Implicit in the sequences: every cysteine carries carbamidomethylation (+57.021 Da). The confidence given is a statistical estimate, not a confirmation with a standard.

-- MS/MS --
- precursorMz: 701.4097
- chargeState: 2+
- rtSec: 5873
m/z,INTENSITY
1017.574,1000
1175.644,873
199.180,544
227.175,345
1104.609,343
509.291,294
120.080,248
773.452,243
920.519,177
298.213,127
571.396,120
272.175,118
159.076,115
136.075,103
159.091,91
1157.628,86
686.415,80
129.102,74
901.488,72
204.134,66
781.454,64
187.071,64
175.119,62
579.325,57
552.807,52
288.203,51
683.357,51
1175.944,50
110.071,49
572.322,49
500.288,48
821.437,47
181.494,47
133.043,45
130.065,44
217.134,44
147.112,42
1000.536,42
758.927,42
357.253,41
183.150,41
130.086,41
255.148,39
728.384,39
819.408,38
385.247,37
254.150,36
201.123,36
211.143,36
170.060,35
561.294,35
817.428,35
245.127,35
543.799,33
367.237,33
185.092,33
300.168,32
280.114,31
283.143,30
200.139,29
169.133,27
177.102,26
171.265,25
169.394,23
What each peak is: immonium F (120.080), int(AS) (159.076), y1 (175.119), int(SP) (185.092), a2 (199.180), int(PF-CO) (217.134), b2 (227.175), int(PF) (245.127), y2 (288.203), b3 (298.213), a4 (357.253), b4-H2O (367.237), b4 (385.247), y9-H2O²⁺ (500.288), y9²⁺ (509.291), y10-H2O²⁺ (543.799), y10²⁺ (552.807), y5 (571.396), y11-H2O²⁺ (579.325), y6 (686.415), y7 (773.452), y8 (920.519), y9 (1017.574), y10 (1104.609), y11-H2O (1157.628), y11 (1175.644)
What it could be:
1. LIASPFSDLAVLR (very strong, 99%)
Mods: none
Elemental formula: C65H108N16O18
Precursor mass error: +1.5 ppm
Matched intensity: 74%
Protein's organism: Toxoplasma gondii
Neutral mass: 1400.805 Da
Residues whose order the peaks leave open: L9-V11

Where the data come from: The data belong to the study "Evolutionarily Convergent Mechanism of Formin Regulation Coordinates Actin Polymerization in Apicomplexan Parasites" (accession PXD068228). The sample material stems from Toxoplasma gondii ME49. Sample conditions: strain: ME49; extract: in-gel tryptic digest. Digestion: trypsin. The peptides were measured on Orbitrap Eclipse.